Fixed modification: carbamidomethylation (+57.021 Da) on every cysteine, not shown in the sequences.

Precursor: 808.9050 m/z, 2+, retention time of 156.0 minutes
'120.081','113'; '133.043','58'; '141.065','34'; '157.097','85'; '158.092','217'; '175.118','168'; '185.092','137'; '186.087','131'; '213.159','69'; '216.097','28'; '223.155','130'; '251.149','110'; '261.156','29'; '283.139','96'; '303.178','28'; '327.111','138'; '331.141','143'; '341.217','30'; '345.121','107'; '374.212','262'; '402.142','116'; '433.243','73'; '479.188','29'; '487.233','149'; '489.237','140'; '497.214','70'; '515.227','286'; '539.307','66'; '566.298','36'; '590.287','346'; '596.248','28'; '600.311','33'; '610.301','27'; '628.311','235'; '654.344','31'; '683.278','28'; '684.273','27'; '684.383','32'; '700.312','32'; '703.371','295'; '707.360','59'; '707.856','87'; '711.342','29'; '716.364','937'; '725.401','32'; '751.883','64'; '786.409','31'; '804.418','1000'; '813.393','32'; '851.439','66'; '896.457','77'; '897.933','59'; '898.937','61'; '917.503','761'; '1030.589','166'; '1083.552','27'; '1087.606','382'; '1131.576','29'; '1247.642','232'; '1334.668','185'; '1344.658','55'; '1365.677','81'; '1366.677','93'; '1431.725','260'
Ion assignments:
y1	175.118
y2	303.178
y3	374.212
y4	489.237
y5	590.287
y6	703.371
y7	804.418
y8	917.503
y9	1030.589
y10	1087.606
y11	1247.642
y12	1334.668
y13	1431.725
y13^2	716.364
y14^2	751.883
b2	186.087
b3	283.139
b7	700.312
b8	813.393
y7-18	786.409
y13-18^2	707.360
y13-17^2	707.856
b7-17	683.278
a2	158.092
int PS-28	157.097
int PS	185.092
int PSC-18	327.111
int CGL	331.141
int PSC	345.121
int PSCG	402.142
int PSCGL	515.227
int PSCGLI	628.311
immonium C(cam)	133.043
Possible identities:
1) NAPSCGLITLTDAQR (prob. 0.99)
Modified residues: only the fixed ones
Error: -2.1 ppm
Explained intensity: 81%
Backbone bonds with an ion: 14 of 14
Source protein: Ski-like protein (SKIL, P12757)
Neutral mass: 1615.795 Da
Residues whose order the peaks leave open: none

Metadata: organism=Homo sapiens. Acquired with HCD fragmentation.